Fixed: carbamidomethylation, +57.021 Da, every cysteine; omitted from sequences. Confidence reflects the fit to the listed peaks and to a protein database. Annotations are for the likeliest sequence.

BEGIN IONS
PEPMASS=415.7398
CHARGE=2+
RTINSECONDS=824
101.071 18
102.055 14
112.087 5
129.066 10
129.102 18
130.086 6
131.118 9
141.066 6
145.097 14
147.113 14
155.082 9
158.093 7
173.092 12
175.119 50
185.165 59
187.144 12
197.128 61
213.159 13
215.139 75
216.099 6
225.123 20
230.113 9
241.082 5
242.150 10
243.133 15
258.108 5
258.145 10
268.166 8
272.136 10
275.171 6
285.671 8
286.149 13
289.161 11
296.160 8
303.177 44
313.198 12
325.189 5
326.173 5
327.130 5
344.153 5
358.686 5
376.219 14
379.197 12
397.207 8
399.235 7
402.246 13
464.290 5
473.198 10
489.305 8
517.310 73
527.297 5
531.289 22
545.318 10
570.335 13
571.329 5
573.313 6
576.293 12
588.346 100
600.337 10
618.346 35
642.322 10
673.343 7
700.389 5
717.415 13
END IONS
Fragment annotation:
175.119,y1
303.177,y2
517.310,y4
588.346,y5
243.133,b2
158.093,y1-NH3
286.149,y2-NH3
399.235,y3-NH3
570.335,y5-H2O
285.671,y5-H2O^2
225.123,b2-H2O
296.160,b3-H2O
397.207,b4-H2O
102.055,a1
215.139,a2
145.097,AT-CO internal
155.082,AT-H2O internal
173.092,AT internal
242.150,LQ internal
101.071,immonium Q
112.087,immonium R-NH3
Best hit: ELATLQR 95%
Mods: none
Precursor mass error: -0.9 ppm
Matched intensity: 50%
Bonds covered: 4 of 6
Taxon: Homo sapiens
Measured neutral mass: 829.465 Da
Order not shown by the fragments: E1-L2, T4-L5

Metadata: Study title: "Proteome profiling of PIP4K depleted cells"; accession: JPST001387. Sample source (organism): Homo sapiens. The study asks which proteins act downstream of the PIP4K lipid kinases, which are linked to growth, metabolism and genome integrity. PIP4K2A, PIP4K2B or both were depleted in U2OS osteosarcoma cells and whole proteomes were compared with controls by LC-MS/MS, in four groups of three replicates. Recorded for this sample: strain: U2OS; material: cells. The enzyme used for digestion was trypsin. These spectra were measured on Q Exactive.